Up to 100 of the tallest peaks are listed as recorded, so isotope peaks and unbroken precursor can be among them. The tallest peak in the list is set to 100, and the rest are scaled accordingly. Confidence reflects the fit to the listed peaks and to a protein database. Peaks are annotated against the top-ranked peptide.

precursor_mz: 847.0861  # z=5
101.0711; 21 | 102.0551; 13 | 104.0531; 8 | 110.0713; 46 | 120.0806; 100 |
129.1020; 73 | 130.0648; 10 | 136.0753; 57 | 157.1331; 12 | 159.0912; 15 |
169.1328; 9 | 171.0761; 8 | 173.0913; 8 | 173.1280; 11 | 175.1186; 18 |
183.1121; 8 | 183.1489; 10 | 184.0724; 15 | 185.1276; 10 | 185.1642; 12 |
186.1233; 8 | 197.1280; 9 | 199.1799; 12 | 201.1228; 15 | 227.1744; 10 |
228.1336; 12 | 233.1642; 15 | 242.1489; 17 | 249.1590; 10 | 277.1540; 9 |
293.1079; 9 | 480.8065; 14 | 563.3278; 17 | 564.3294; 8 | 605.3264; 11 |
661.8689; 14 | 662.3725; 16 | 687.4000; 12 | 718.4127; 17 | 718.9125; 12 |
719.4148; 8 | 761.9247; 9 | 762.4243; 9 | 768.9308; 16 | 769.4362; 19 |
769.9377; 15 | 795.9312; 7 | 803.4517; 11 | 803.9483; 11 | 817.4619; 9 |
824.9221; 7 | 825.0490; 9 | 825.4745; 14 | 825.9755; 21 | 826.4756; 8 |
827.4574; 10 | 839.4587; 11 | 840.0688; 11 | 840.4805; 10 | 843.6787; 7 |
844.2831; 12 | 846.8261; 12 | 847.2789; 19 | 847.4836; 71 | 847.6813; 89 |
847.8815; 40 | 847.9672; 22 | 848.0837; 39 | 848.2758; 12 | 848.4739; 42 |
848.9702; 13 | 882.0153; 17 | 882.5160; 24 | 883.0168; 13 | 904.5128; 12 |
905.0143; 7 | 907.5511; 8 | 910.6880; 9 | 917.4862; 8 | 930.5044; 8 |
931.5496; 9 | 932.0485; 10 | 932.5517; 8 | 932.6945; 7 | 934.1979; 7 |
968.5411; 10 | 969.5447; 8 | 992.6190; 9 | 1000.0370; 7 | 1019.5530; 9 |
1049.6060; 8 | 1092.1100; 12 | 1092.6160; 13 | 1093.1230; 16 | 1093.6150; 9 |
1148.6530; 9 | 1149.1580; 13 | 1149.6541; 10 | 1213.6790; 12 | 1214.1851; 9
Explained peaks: 175.1186: y1 +R, 563.3278: y5, 480.8065: y8(2+) +KLR, 687.4000: y12(2+), 768.9308: y13(2+) +Y, 825.4745: y14(2+) +L, 882.0153: y15(2+) +L, 931.5496: y16(2+) +V, 1092.1100: y19(2+) +SSF, 1148.6530: y20(2+) +L, 605.3264: b11(2+), 661.8689: b12(2+) +L, 718.4127: b13(2+) +L, 761.9247: b14(2+) +S, 904.5128: b17(2+) +TAI, 968.5411: b18(2+) +Q, 803.4517: b15-H2O(2+), 839.4587: b16-NH3(2+), 233.1642: a2, 843.6787: parent-NH3(5+), 242.1489: int(GLA), 101.0711: imm(Q), 110.0713: imm(H), 120.0806: imm(F), 136.0753: imm(Y), 564.3294: y5 M+1, 662.3725: b12(2+) M+1, 718.9125: b13(2+) M+1, 719.4148: b13(2+) M+2, 762.4243: b14(2+) M+1, 769.4362: y13(2+) M+1, 769.9377: y13(2+) M+2, 803.9483: b15-H2O(2+) M+1, 825.9755: y14(2+) M+1, 826.4756: y14(2+) M+2, 882.5160: y15(2+) M+1, 883.0168: y15(2+) M+2, 905.0143: b17(2+) M+1, 932.0485: y16(2+) M+1, 932.5517: y16(2+) M+2, 1092.6160: y19(2+) M+1, 1093.1230: y19(2+) M+2, 1093.6150: y19(2+) M+3, 1149.1580: y20(2+) M+1, 1149.6541: y20(2+) M+2
Proposed peptide: FISHHAKFGLALLSTAIQLSSFVLLYLNADKLRPPPPR
Match probability: 90%
Molecular formula: C200H316N52O49 | Monoisotopic mass: 4230.3834 Da | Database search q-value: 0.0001 | Measured neutral mass: 4230.394 Da | Order not fixed by the main ion series: F1-A11, T15-I17, S20-F22, L27-D30, K31-R33

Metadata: Sample source (organism): Brugia malayi. Recorded for this sample: material: whole worms; time: adult male; treatment: PNGase F deglycosylation in 18O water; extract: total tryptic peptides (no enrichment). Cleaved with trypsin. Run on Q Exactive.